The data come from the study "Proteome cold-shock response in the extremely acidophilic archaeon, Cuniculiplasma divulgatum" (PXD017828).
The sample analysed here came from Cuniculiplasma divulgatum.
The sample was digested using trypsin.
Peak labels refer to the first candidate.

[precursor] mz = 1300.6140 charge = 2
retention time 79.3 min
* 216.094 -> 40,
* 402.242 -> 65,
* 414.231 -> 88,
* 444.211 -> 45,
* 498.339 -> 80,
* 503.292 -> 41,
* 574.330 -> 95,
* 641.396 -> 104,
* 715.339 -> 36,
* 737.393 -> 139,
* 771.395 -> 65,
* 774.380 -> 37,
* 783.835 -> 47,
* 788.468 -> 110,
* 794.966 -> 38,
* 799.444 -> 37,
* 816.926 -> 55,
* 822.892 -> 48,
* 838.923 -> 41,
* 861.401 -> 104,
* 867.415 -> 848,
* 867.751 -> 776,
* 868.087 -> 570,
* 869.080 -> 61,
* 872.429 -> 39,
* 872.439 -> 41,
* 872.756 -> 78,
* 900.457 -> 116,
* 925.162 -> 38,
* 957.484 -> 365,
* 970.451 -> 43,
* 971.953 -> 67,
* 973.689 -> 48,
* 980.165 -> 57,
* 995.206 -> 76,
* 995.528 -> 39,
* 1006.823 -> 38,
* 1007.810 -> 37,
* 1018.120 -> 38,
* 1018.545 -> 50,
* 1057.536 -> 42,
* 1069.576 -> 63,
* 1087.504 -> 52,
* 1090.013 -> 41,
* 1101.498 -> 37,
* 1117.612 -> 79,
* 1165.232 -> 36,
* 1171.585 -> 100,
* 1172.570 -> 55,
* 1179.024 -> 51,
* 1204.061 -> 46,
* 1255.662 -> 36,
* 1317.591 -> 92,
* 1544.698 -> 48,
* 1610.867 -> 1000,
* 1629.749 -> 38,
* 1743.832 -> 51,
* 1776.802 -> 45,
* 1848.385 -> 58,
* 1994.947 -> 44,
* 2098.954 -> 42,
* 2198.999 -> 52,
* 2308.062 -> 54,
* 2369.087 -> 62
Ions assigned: b2 216.094, y4 402.242, b4 444.211, y5 503.292, y6 574.330, y7 737.393, y8 900.457, y9 957.484, y11 1171.585, b14 1544.698, b20 2198.999, b22 2369.087
Rank 1: TNVEGQGEIQEMIDVGYYATGLGR (fairly high)
Modified residues: none
Monoisotopic mass: 2599.2224 Da
Mass error: -3.5 ppm
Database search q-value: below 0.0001
Protein match: NAD-dependent aldehyde dehydrogenase (CPM_0623, A0A1N5TPY2)
Precursor neutral mass: 2599.213 Da
Residues the ladder does not order: T1-N2, V3-E4, G5-I13, G21-L22, G23-R24